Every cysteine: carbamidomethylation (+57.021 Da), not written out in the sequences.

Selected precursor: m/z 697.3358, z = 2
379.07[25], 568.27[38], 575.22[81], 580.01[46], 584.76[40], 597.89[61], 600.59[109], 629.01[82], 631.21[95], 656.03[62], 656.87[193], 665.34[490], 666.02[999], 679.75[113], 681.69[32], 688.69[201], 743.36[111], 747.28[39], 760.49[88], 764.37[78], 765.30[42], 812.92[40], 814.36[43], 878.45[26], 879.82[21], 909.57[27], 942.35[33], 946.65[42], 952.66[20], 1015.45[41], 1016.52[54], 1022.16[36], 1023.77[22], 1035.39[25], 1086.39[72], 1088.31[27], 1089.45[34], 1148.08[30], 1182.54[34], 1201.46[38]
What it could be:
1. HGLAHDEM(ox)KSPR | 99%
PTMs: oxidation on M8
Mass error: +0.2 ppm
Matched intensity: 17%
Protein's organism: Homo sapiens
Measured neutral mass: 1392.657 Da
Peaks accounted for:
- b4, 379.07
- y10²⁺, 600.59
- y11²⁺, 629.01
- b6, 631.21
- b7, 760.49
- y7, 878.45
- y8, 1015.45
- b9, 1035.39
- y9, 1086.39
- y10-NH3, 1182.54
- b11-H2O, 1201.46

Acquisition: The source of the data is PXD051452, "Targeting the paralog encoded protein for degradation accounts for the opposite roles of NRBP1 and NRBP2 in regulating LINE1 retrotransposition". The sample was obtained from Homo sapiens. Recorded for this sample: strain: MCF-7; material: cells; extract: immunoprecipitate, in-gel trypsin digest. Digestion of the proteins employed trypsin. MS2 resolution: low (0.5 m/z tolerance).